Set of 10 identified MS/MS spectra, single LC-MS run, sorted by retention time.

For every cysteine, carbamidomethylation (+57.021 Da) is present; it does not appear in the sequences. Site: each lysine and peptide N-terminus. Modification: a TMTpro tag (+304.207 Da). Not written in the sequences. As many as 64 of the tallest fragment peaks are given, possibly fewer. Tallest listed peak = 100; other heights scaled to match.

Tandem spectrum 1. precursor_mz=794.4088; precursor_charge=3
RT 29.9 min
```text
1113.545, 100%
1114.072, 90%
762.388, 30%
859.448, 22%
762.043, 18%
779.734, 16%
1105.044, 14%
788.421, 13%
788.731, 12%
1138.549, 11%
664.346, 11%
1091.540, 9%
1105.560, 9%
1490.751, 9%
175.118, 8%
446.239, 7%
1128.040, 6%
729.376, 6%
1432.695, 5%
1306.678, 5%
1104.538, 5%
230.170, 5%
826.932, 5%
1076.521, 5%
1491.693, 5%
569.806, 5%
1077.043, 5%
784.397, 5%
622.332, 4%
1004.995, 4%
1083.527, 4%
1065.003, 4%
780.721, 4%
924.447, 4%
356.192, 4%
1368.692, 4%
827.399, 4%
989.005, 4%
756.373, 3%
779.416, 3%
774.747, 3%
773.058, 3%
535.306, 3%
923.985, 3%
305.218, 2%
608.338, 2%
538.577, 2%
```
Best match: TEEARPSPAPGPGTPTGTPTR
Certainty: fairly high, 90%
Calculated monoisotopic mass: 2380.2307 Da
From protein: TBC1 domain family member 10B (TBC1D10B, Q4KMP7)
Observed mass: 2380.205 Da
Stretches of unproven order: T1-E2, A4-R5, P6-S7, P8-A9, P10-T14, P15-T20
What each peak is:
m/z 175.118: y1
m/z 356.192: y3-NH3
m/z 446.239: b5^2
m/z 535.306: b2
m/z 569.806: y12^2
m/z 622.332: b9^2
m/z 664.346: b3
m/z 729.376: y7
m/z 788.421: p-H2O^3
m/z 788.731: p-NH3^3
m/z 826.932: b14^2
m/z 859.448: y18^2
m/z 923.985: y19^2
m/z 1306.678: y14
m/z 1490.751: y16

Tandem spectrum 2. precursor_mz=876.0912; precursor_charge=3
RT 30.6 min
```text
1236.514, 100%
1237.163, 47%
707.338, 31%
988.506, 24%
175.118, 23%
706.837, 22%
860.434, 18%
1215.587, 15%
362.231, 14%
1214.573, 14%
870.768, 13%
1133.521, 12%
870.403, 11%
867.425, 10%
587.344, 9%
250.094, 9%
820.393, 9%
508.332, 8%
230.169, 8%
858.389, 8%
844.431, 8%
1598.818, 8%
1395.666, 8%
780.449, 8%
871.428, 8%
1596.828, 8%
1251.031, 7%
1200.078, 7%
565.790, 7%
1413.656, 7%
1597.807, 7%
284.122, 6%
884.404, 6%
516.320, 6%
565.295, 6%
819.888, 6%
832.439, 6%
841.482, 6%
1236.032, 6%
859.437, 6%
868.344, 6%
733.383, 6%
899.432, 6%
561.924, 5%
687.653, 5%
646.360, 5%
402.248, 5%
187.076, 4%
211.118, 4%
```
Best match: GPGASGEQPEPGEAAAGGAAEEARR
Certainty: fairly high, 90%
Calculated monoisotopic mass: 2625.2704 Da
From protein: Golgi resident protein GCP60 (ACBD3, Q9H3P7)
Observed mass: 2625.252 Da
Stretches of unproven order: P2-G3, S5-E7, P9-E10, P11-E13, A14-G17, G18-E22, A23-R24
What each peak is:
m/z 175.118: y1
m/z 284.122: int EPG
m/z 362.231: b1
m/z 402.248: y3
m/z 516.320: b3
m/z 565.295: y12^2
m/z 587.344: b4
m/z 706.837: y15^2
m/z 707.338: y15^2 M+1
m/z 819.888: y17^2
m/z 820.393: y17^2 M+1
m/z 832.439: a7
m/z 859.437: y8
m/z 860.434: b7
m/z 870.403: p-NH3^3
m/z 899.432: y9-NH3
m/z 988.506: b8
m/z 1214.573: b10
m/z 1215.587: b10 M+1
m/z 1395.666: y15-NH3

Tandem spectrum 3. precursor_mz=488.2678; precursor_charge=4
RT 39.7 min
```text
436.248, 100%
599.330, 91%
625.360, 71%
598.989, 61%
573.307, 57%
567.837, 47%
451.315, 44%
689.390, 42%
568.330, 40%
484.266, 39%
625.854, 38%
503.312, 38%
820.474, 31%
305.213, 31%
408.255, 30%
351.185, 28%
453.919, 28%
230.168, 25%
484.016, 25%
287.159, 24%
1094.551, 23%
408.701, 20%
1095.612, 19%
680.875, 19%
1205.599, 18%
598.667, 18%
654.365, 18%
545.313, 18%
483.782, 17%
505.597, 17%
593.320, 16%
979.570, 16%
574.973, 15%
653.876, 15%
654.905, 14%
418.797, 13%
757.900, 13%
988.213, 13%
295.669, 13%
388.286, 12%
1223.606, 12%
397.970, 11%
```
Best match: MHQDEGLRDLK
Certainty: high, 99%
Calculated monoisotopic mass: 1949.0650 Da
Observed mass: 1949.042 Da
Stretches of unproven order: G6-L10
What each peak is:
m/z 287.159: b2^2
m/z 305.213: intact tag
m/z 351.185: b3^2
m/z 408.255: a1
m/z 408.701: b4^2
m/z 436.248: b1
m/z 451.315: y1
m/z 484.016: p-NH3^4
m/z 484.266: p-NH3^4 M+1
m/z 503.312: y6^2
m/z 545.313: a2
m/z 567.837: y7^2
m/z 573.307: b2
m/z 625.360: y8^2
m/z 680.875: y9-NH3^2
m/z 689.390: y9^2
m/z 757.900: y10^2

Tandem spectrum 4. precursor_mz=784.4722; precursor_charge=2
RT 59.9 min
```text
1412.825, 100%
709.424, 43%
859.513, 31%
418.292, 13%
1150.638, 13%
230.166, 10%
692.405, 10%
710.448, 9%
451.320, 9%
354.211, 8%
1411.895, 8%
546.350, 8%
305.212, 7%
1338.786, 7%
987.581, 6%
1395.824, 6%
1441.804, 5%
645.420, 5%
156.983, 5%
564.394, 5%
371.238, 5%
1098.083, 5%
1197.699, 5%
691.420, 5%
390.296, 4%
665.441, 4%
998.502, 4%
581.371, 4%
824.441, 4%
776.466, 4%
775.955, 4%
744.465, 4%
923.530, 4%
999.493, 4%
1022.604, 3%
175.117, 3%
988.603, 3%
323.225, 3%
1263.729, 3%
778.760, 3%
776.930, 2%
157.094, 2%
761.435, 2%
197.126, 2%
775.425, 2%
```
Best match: LQVVDQPLPVR
Certainty: high, 99%
Calculated monoisotopic mass: 1566.9418 Da
From protein: Fatty acid synthase (FASN, P49327)
Observed mass: 1566.930 Da
Stretches of unproven order: P7-L8, P9-V10
What each peak is:
m/z 175.117: y1
m/z 197.126: int PV
m/z 305.212: intact tag
m/z 354.211: y3-NH3
m/z 371.238: y3
m/z 390.296: a1
m/z 418.292: b1
m/z 546.350: b2
m/z 581.371: y5
m/z 645.420: b3
m/z 692.405: y6-NH3
m/z 709.424: y6
m/z 775.955: p-NH3^2
m/z 824.441: y7
m/z 859.513: b5
m/z 923.530: y8
m/z 987.581: b6
m/z 1022.604: y9
m/z 1150.638: y10
m/z 1197.699: b8

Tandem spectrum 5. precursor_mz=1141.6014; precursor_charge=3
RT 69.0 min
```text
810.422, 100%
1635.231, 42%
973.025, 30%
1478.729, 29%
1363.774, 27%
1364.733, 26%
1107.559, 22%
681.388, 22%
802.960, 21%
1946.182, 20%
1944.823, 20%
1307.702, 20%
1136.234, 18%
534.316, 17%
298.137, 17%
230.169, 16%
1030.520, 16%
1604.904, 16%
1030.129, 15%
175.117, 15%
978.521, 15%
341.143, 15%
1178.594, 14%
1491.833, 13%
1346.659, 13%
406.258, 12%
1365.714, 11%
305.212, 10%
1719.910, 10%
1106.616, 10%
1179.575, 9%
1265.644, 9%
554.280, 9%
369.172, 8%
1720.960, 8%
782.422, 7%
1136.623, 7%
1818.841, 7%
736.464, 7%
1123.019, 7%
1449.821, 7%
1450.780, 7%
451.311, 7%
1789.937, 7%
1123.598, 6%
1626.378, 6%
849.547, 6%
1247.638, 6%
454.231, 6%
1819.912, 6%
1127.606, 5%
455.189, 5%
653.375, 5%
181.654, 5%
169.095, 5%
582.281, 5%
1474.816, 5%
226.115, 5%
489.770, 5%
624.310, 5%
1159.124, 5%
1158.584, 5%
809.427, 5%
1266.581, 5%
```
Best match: TGAFEPAEASVNPQDLQGSLQELKER
Certainty: high, 99%
Calculated monoisotopic mass: 3421.7975 Da
From protein: Notchless protein homolog 1 (NLE1, Q9NVX2)
Observed mass: 3421.782 Da
Stretches of unproven order: G2-A3, P6-A7, V11-N12, P13-Q14, G18-E22, K24-E25
What each peak is:
m/z 169.095: int PA
m/z 175.117: y1
m/z 226.115: int PQ
m/z 298.137: int EPA
m/z 305.212: intact tag
m/z 341.143: int PQD
m/z 369.172: int PAEA
m/z 406.258: b1
m/z 534.316: b3
m/z 582.281: int PQDLQ
m/z 681.388: b4
m/z 736.464: y3
m/z 802.960: y11^2
m/z 810.422: b5
m/z 849.547: y4
m/z 973.025: y14^2
m/z 978.521: b7
m/z 1107.559: b8
m/z 1178.594: b9
m/z 1265.644: b10
m/z 1346.659: b11-H2O
m/z 1363.774: y9
m/z 1474.816: y10-NH3
m/z 1478.729: b12
m/z 1491.833: y10
m/z 1604.904: y11
m/z 1719.910: y12
m/z 1818.841: b15

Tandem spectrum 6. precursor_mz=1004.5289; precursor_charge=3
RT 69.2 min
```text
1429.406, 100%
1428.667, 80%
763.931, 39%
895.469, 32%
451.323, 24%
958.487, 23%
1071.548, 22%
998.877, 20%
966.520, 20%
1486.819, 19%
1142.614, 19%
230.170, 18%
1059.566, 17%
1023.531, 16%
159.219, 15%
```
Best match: TFFEELAVEDKQAGEEEK
Certainty: fairly high, 90%
Calculated monoisotopic mass: 3010.5957 Da
Observed mass: 3010.565 Da
Stretches of unproven order: T1-E5, V8-D10, K11-Q12, G14-E17
What each peak is:
m/z 451.323: y1
m/z 763.931: y8^2
m/z 895.469: y5
m/z 958.487: b5
m/z 966.520: y6
m/z 998.877: p-NH3^3
m/z 1071.548: b6
m/z 1142.614: b7

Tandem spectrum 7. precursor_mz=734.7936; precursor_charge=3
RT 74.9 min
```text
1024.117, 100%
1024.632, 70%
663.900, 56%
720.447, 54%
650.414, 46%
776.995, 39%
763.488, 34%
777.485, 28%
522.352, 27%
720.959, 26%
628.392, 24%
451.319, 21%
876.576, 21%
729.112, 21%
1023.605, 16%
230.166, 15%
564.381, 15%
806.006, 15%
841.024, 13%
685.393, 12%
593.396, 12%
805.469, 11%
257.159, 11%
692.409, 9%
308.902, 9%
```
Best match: RLAIQLGAQALLGAAK
Certainty: fairly high, 90%
Calculated monoisotopic mass: 2201.3869 Da
From protein: Pyrroline-5-carboxylate reductase 2 (PYCR2, Q96C36)
Observed mass: 2201.359 Da
Stretches of unproven order: R1-Q9
What each peak is:
m/z 451.319: y1
m/z 522.352: y2
m/z 593.396: y3
m/z 628.392: b9^2
m/z 650.414: y4
m/z 663.900: b10^2
m/z 720.447: b11^2
m/z 763.488: y5
m/z 776.995: b12^2
m/z 841.024: b14^2
m/z 876.576: y6

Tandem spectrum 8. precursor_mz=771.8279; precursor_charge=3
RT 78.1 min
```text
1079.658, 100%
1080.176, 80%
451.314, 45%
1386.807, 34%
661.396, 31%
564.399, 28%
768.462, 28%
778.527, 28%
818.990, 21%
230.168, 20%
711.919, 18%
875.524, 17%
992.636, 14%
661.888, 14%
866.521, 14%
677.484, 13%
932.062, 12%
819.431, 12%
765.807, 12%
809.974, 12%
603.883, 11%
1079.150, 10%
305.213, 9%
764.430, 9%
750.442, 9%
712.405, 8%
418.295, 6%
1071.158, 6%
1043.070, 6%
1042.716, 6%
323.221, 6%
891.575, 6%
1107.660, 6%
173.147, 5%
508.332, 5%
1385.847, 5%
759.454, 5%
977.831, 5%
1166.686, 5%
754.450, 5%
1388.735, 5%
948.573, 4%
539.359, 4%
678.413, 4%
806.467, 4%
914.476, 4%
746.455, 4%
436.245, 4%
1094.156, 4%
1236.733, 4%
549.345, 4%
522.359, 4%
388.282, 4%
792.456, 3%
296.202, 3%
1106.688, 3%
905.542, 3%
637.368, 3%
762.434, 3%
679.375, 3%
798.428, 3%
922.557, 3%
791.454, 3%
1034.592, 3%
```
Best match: LNKLEDTITLIK
Certainty: fairly high, 90%
Calculated monoisotopic mass: 2312.4501 Da
From protein: Protein arginine N-methyltransferase 3 (PRMT3, O60678)
Observed mass: 2312.462 Da
Stretches of unproven order: N2-L4
What each peak is:
m/z 305.213: intact tag
m/z 418.295: b1
m/z 451.314: y1
m/z 539.359: b4^2
m/z 564.399: y2
m/z 603.883: b5^2
m/z 661.396: b6^2
m/z 677.484: y3
m/z 711.919: b7^2
m/z 759.454: b8-H2O^2
m/z 765.807: p-H2O^3
m/z 768.462: b8^2
m/z 778.527: y4
m/z 809.974: b9-H2O^2
m/z 818.990: b9^2
m/z 866.521: b10-H2O^2
m/z 875.524: b10^2
m/z 932.062: b11^2
m/z 948.573: y11^2
m/z 1236.733: y8

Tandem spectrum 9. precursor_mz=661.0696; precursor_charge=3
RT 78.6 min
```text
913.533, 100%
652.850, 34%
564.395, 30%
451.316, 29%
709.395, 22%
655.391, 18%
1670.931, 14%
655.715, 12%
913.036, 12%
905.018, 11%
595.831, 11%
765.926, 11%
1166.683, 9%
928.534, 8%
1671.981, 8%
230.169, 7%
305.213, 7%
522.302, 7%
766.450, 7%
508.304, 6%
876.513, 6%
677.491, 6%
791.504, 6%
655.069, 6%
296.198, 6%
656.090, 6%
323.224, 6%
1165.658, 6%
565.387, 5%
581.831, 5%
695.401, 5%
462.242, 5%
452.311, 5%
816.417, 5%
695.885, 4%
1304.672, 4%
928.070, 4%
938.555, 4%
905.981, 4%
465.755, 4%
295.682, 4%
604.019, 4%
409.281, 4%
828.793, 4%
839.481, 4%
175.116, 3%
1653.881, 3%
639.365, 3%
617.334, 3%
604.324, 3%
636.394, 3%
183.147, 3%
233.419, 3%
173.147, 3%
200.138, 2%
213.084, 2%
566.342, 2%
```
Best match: REWGPIFNILK
Certainty: fairly high, 90%
Calculated monoisotopic mass: 1980.1806 Da
From protein: LINE-1 retrotransposable element ORF1 protein (L1RE1, Q9UN81)
Observed mass: 1980.187 Da
Stretches of unproven order: R1-E2, W3-P5
What each peak is:
m/z 295.682: b2^2
m/z 305.213: intact tag
m/z 451.316: y1
m/z 465.755: b5^2
m/z 522.302: b6^2
m/z 564.395: y2
m/z 595.831: b7^2
m/z 652.850: b8^2
m/z 655.069: p-H2O^3
m/z 655.391: p-NH3^3
m/z 677.491: y3
m/z 709.395: b9^2
m/z 765.926: b10^2
m/z 816.417: b4-NH3
m/z 1304.672: b8

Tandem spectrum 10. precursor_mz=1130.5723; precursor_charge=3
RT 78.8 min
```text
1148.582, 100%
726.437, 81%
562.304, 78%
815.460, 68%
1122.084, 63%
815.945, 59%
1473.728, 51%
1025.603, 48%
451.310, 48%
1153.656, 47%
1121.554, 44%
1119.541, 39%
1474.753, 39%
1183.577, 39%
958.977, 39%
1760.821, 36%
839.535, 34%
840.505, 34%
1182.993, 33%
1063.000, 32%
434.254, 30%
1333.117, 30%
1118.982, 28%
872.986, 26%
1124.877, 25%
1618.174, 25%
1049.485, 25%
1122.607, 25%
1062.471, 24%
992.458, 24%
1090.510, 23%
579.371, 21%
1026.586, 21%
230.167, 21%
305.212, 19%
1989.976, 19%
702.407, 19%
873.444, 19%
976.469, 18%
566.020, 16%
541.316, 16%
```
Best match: EQPFGEGVPLDGDDPEHIQWIFQK
Certainty: fairly high, 90%
Calculated monoisotopic mass: 3388.7225 Da
From protein: NEDD8-activating enzyme E1 catalytic subunit (UBA3, Q8TBC4)
Observed mass: 3388.695 Da
Stretches of unproven order: P3-V8, P9-D11, G12-D13, P15-E16
What each peak is:
m/z 305.212: intact tag
m/z 434.254: b1
m/z 451.310: y1
m/z 562.304: b2
m/z 579.371: y2
m/z 702.407: y8^2
m/z 726.437: y3
m/z 815.460: y10^2
m/z 839.535: y4
m/z 872.986: y11^2
m/z 958.977: y13^2
m/z 1025.603: y5
m/z 1062.471: b17^2
m/z 1121.554: y16^2
m/z 1124.877: p-NH3^3
m/z 1148.582: b8
m/z 1153.656: y6
m/z 1473.728: b11
m/z 1760.821: b14

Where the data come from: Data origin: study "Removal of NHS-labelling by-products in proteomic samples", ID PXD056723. Species listed for the study: Homo sapiens and Bos taurus. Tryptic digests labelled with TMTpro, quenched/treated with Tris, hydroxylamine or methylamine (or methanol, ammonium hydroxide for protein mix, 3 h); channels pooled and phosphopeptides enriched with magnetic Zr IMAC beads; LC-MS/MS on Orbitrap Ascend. The sample: strain: Expi293; material: cell line tryptic peptides; treatment: Tris quench. Protein cleavage by trypsin. The fragmentation method was HCD, and the measurements were made on Orbitrap Ascend.